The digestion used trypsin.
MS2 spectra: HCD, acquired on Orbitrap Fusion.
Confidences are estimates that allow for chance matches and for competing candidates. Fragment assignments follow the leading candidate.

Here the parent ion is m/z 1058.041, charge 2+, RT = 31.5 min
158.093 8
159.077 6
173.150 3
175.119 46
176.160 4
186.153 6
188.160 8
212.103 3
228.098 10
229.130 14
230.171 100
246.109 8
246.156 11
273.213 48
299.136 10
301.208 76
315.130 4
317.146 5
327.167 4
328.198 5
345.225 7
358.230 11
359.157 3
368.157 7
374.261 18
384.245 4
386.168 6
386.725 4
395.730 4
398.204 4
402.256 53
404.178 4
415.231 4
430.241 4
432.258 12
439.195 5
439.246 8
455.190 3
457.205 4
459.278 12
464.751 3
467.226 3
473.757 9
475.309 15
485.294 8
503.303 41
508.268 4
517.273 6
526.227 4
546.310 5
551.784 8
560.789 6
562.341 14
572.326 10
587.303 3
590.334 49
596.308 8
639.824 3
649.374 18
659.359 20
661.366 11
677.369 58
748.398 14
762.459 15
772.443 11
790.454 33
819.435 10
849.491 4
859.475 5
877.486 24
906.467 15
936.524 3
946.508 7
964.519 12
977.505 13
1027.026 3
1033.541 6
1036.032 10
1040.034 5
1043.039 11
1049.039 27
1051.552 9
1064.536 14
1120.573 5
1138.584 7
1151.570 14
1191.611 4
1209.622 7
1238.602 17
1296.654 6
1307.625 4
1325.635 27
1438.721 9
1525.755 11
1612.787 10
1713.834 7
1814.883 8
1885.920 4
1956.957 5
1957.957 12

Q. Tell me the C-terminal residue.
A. R = arginine.

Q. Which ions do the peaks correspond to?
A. 175.119 = y1 +R | 246.156 = y2 +A | 345.225 = y3 +V | 432.258 = y4 +S | 661.366 = y7 +ASA | 748.398 = y8 +S | 819.435 = y9 +A | 906.467 = y10 +S | 977.505 = y11 +A | 1064.536 = y12 +S | 1151.570 = y13 +S | 1238.602 = y14 +S | 1325.635 = y15 +S | 1438.721 = y16 +L | 1713.834 = y19 +TSS | 1814.883 = y20 +T | 301.208 = b1 +[TMT6plex]-A | 402.256 = b2 +T | 503.303 = b3 +T | 590.334 = b4 +S | 677.369 = b5 +S | 790.454 = b6 +L | 877.486 = b7 +S | 964.519 = b8 +S | 1051.552 = b9 +S | 1138.584 = b10 +S | 1209.622 = b11 +A | 1296.654 = b12 +S | 1525.755 = b15 +ASA | 1612.787 = b16 +S | 158.093 = y1-17 | 229.130 = y2-17 | 328.198 = y3-17 | 415.231 = y4-17 | 1307.625 = y15-18 | 384.245 = b2-18 | 485.294 = b3-18 | 572.326 = b4-18 | 659.359 = b5-18 | 772.443 = b6-18 | 859.475 = b7-18 | 946.508 = b8-18 | 1033.541 = b9-18 | 1120.573 = b10-18 | 1191.611 = b11-18 | 273.213 = a1 | 374.261 = a2 | 475.309 = a3 | 562.341 = a4 | 649.374 = a5 | 762.459 = a6 | 849.491 = a7 | 936.524 = a8 | 1049.039 = parent-18(2+) | 159.077 = internal SA | 228.098 = internal SSA-18 | 246.109 = internal SSA | 317.146 = internal SASA | 230.171 = whole tag

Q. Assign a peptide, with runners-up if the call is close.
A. [TMT6plex]-ATTSSLSSSSASASASASVAR
Estimated probability: 99%

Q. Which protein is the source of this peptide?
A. PDZ and LIM domain protein Zasp (Zasp52, A1ZA47), residues 1854 to 1874.

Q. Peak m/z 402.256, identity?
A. Ion b2 is the peak at m/z 402.256: the first 2 residues (AT), charge 1+.